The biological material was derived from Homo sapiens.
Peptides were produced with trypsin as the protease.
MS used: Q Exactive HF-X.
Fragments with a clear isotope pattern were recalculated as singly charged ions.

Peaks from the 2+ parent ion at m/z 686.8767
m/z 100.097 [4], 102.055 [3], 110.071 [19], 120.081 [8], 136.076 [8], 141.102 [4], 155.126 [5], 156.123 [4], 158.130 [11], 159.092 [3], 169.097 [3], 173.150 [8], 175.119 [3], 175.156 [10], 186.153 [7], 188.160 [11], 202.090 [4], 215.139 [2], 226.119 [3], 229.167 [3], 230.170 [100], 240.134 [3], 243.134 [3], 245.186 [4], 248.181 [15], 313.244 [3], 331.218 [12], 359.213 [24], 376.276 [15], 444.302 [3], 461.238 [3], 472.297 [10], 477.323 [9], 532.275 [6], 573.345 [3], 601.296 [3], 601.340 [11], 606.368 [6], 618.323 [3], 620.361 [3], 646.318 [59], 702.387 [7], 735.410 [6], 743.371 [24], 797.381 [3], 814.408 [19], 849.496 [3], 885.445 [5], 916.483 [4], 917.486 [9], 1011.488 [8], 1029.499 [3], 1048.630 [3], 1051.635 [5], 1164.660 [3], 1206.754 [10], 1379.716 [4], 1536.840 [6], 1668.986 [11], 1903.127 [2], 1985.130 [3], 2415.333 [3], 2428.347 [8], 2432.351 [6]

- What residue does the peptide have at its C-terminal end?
  That is leucine or isoleucine (L/I).

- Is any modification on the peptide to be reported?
  Yes. Modification list: a TMT 6/10/11-plex tag on the N-terminus and carbamidomethylation on C2.

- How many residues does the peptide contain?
  Length: 12 residues.

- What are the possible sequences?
  [TMT6plex]-AC[Carbamidomethyl]ANPAAGSVIL (0.99)

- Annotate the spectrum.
  whole tag 230.17, internal PAA 240.13, y2 245.19, b2 461.24, b3 532.28, a4 618.32, b4 646.32, b5 743.37, b6-NH3 797.38, b6 814.41, b7 885.45, b9-H2O 1011.49, b9 1029.50